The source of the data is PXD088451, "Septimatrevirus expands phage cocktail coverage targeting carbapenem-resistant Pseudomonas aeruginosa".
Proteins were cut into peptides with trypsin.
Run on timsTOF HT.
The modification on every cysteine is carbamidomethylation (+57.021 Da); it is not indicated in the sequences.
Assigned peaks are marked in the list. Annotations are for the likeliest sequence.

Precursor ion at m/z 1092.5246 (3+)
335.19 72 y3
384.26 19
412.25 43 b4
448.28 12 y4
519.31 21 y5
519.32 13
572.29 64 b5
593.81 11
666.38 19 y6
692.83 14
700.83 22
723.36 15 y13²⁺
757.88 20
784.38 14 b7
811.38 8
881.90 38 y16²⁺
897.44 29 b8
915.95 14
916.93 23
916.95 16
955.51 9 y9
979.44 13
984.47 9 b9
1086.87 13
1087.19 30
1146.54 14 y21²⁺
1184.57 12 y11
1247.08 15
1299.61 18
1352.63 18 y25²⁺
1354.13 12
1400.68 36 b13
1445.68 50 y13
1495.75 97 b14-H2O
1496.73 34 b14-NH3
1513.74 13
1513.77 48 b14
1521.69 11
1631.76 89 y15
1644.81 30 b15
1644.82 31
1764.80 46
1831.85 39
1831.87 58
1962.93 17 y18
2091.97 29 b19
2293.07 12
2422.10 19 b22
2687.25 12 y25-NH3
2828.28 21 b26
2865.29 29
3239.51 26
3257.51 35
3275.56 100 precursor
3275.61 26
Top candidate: INAICPDLSTVESIMN(+0.98)AFNDNTSTFAITSK (likely, 65%) or INAICPDLSTVESIMNAFN(+0.98)DNTSTFAITSK (long shot, 25%)
Source protein: Tail fiber protein (A0A6M4BD05); Location: 79-108